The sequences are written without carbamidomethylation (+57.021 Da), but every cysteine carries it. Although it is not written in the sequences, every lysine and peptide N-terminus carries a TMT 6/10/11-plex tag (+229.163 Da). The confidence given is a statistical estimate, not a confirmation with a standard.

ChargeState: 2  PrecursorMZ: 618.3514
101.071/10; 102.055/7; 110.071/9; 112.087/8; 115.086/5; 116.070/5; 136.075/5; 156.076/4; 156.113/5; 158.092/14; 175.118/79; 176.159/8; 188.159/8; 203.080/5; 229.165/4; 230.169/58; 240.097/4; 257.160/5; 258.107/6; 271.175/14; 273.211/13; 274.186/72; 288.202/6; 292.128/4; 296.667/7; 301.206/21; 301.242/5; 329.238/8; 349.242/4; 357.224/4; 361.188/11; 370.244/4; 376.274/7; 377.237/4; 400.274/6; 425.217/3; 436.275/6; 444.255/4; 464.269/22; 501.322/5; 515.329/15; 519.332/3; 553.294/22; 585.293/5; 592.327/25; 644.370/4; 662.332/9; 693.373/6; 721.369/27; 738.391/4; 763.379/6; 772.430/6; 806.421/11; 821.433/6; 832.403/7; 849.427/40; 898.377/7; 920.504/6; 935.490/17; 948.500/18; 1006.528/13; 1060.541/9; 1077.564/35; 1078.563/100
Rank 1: AYQEQVLR
Confidence: 99%
Precursor mass error: +0.8 ppm
Intensity explained: 50%
Backbone bonds with an ion: 7 of 7
Residues the ladder does not order: none
Ions assigned: 101.071 -> immonium Q | 102.055 -> immonium E | 112.087 -> immonium R-NH3 | 136.075 -> immonium Y | 158.092 -> y1-NH3+ | 175.118 -> y1+ | 230.169 -> intact tag | 271.175 -> y2-NH3+ | 273.211 -> a1+ | 288.202 -> y2+ | 301.206 -> b1+ | 370.244 -> y3-NH3+ | 436.275 -> a2+ | 464.269 -> b2+ | 515.329 -> y4+ | 592.327 -> b3+ | 644.370 -> y5+ | 693.373 -> a4+ | 721.369 -> b4+ | 772.430 -> y6+ | 821.433 -> a5+ | 832.403 -> b5-NH3+ | 849.427 -> b5+ | 920.504 -> a6+ | 935.490 -> y7+ | 948.500 -> b6+

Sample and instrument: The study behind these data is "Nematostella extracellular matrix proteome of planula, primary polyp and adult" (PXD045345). The sample was obtained from Nematostella vectensis. Sample details: material: decellularized mesoglea (extracellular matrix). The sample was digested using trypsin. The spectra were recorded on Q Exactive.